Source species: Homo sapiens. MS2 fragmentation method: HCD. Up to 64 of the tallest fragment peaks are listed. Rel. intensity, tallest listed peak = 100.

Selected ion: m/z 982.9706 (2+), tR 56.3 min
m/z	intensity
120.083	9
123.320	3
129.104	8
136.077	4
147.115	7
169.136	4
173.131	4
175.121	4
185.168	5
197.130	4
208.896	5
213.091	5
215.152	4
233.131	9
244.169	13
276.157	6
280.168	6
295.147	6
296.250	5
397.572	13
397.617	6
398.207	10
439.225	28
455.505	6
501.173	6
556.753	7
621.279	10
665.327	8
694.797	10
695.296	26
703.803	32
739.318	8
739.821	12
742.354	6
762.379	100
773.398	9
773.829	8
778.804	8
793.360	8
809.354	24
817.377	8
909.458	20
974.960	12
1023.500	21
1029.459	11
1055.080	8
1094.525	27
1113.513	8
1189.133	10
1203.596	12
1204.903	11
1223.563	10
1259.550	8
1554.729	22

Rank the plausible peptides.
* PVTLTETEANFPPEYEK [0.90]

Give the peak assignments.
m/z 762.379: y6
m/z 439.225: y3
m/z 1094.525: y9
m/z 1554.729: y13
m/z 1023.500: y8
m/z 909.458: y7
m/z 1203.596: b11
m/z 1223.563: y10
m/z 120.083: imm(F)
m/z 665.327: y5
m/z 129.104: y1-H2O
m/z 147.115: y1
m/z 276.157: y2
m/z 280.168: b3-H2O
m/z 197.130: b2
m/z 169.136: a2
m/z 136.077: imm(Y)

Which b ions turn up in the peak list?
b2 and b11.

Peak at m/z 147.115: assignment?
m/z 147.115 is due to y1, that is, the last residue (K), charge 1+.

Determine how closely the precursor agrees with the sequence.
Since the calculated m/z is 982.9780, the error works out to -7.5 ppm.